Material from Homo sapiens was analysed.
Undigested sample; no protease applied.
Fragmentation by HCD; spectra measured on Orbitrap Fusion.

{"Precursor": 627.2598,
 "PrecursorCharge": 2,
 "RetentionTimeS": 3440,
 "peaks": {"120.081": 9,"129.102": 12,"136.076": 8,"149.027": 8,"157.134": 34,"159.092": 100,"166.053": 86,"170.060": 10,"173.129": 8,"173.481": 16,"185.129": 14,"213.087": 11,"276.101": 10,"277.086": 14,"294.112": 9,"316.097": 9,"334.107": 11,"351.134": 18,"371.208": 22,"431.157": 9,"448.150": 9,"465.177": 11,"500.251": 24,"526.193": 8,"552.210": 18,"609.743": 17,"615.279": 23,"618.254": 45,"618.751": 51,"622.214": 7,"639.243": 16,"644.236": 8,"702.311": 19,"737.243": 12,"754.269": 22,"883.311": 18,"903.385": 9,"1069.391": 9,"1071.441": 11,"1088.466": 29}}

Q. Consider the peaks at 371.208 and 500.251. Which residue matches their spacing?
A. It works out to 129.043, which fits glutamate (E) (residue mass 129.043).

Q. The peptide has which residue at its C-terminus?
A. Methionine [M].

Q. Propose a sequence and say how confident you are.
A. ALWEDSSNGQM(ox) (confidence 99%)

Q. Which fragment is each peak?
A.
157.134	a2+
159.092	imm W
166.053	y1+
185.129	b2+
276.101	y2-H2O+
277.086	y2-NH3+
294.112	y2+
334.107	y3-NH3+
351.134	y3+
371.208	b3+
431.157	WED internal
448.150	y4-NH3+
465.177	y4+
500.251	b4+
552.210	y5+
615.279	b5+
618.254	precursor-H2O++
618.751	precursor-NH3++
622.214	y6-NH3+
639.243	y6+
702.311	b6+
737.243	y7-NH3+
754.269	y7+
883.311	y8+
903.385	b8+
1069.391	y9+
1071.441	b10-NH3+
1088.466	b10+